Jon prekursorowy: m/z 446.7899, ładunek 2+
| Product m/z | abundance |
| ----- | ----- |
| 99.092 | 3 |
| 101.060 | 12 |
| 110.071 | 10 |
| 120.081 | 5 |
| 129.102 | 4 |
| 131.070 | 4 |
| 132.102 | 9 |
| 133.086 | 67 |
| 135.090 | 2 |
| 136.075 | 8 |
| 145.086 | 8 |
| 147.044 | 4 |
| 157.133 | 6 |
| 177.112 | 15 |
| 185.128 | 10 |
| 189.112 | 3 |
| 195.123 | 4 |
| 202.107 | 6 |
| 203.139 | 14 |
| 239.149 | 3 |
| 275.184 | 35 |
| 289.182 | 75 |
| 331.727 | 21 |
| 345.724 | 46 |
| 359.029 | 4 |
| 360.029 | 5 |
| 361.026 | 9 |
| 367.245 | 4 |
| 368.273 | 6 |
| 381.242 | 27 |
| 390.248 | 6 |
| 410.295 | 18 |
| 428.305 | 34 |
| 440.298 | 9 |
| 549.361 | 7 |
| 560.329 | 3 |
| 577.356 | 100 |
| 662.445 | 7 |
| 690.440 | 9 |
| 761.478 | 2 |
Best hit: IRVAHLAL, very high, 98%
Calculated mass: 891.5654 Da
Precursor error: -0.2 ppm
Organism: Homo sapiens
Observed mass: 891.565 Da
Labelled peaks: 110.071 -> imm. H | 132.102 -> y1 | 185.128 -> y2-H2O | 203.139 -> y2 | 289.182 -> b5^2 | 345.724 -> b6^2 | 381.242 -> b7^2 | 390.248 -> y7^2 | 440.298 -> b4 | 549.361 -> a5 | 560.329 -> b5-NH3 | 577.356 -> b5 | 662.445 -> a6 | 690.440 -> b6 | 761.478 -> b7

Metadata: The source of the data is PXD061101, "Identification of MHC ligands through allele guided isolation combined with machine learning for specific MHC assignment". The sample was prepared from Homo sapiens. Recorded for this sample: strain: LP-1; material: cell line MHC class I immunopeptides; extract: 35% acetonitrile C18 elution. These are peptides measured without any protease digest. Instrument used: Q Exactive. Fragmentation used: HCD.